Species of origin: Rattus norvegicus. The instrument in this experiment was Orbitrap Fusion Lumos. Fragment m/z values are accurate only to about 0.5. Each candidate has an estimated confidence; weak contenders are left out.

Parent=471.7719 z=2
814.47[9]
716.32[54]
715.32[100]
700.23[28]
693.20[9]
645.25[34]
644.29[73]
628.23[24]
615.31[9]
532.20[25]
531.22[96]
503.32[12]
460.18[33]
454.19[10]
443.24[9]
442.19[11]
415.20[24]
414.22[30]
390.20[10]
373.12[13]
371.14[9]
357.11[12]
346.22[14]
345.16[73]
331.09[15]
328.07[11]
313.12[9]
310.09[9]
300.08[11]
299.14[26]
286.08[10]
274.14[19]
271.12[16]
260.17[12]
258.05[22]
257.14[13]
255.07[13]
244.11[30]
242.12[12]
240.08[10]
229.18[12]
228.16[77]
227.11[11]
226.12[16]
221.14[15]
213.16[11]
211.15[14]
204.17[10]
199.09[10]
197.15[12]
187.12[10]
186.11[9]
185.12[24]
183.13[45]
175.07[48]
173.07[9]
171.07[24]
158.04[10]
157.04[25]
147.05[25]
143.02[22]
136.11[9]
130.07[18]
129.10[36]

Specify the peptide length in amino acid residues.
Residues: 8.

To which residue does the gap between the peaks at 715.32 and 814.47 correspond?
The observed gap, 99.15, agrees with the residue mass of valine (V), 99.07.

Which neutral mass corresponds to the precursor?
Result 941.529 Da; calc: (m/z − 1.00728) × 2.

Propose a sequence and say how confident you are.
KVPSADK[+42.0106]R
Confidence in the match: 0.99

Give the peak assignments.
157.04 y1-18, 175.07 y1, 211.15 b2-17, 228.16 b2, 345.16 y2, 442.19 y3-18, 460.18 y3, 531.22 y4, 532.20 y4 isotope, 715.32 y6, 716.32 y6 isotope, 814.47 y7

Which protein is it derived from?
Electrogenic sodium bicarbonate cotransporter 4 (Slc4a5, Q6RI88), residues 415 to 422.

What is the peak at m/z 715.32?
m/z 715.32 is assigned as y6, that is, the last 6 residues (PSADKR), charge 1+.

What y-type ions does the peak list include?
y1, y2, y3, y4, y6 and y7.